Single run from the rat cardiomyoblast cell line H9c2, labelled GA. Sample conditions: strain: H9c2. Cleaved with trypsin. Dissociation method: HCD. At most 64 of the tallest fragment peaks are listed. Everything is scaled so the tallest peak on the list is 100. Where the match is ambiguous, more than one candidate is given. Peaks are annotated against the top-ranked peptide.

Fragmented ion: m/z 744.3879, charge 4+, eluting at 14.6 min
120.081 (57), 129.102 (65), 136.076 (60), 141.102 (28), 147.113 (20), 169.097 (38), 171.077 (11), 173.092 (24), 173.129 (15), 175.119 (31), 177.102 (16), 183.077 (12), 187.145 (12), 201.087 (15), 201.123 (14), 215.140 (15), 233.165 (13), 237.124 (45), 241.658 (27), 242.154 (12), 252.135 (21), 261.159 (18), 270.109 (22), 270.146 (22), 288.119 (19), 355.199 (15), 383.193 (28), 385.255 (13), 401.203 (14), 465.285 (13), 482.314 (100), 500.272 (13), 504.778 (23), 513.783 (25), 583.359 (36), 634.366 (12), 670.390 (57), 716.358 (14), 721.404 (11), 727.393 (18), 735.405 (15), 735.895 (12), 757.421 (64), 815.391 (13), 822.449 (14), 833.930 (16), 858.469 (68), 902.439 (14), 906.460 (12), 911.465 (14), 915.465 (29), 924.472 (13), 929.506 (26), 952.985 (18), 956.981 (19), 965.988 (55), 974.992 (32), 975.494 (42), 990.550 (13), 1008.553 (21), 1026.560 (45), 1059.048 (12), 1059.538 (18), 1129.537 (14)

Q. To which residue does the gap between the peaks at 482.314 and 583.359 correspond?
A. gap=101.045; residue=threonine (T); residue mass=101.048

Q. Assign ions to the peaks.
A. 482.31: y4 | 858.47: y8 | 757.42: y7 | 136.08: Imm-Y | 670.39: y6 | 965.99: b19-H2O++ | 1026.56: y10 | 975.49: b19++ isotope | 169.10: PA internal | 583.36: y5 | 974.99: b19++ | 175.12: y1 | 915.47: b18-H2O++ | 383.19: b4-H2O | 141.10: PA-CO internal | 241.66: y4++ | 929.51: y9 | 513.78: y10++ | 173.09: a2 | 504.78: y10-H2O++ | 270.15: TPA internal | 270.11: b3-H2O | 1008.55: y10-H2O | 252.14: TPA-H2O internal | 288.12: b3 | 833.93: b17-H2O++ | 201.09: b2 | 173.13: SI-CO internal | 201.12: SI internal | 401.20: b4 | 924.47: b18++ | 465.29: y4-NH3 | 500.27: b5 | 385.26: y3 | 1059.05: b21++ | 183.08: b2-H2O

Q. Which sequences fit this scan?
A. EASIVVSVLHSPHSGPSYTPATSSTPPIR
Confidence in the match: secure, 99%
Could also be: none

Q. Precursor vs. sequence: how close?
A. Referenced to the computed m/z of 744.3872, the error is +1.0 ppm.

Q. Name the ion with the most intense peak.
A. The ion y4 accounts for m/z 482.314: the last 4 residues (PPIR), charge 1+.

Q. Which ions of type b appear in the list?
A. b2, b3, b4, b5, b18, b19 and b21.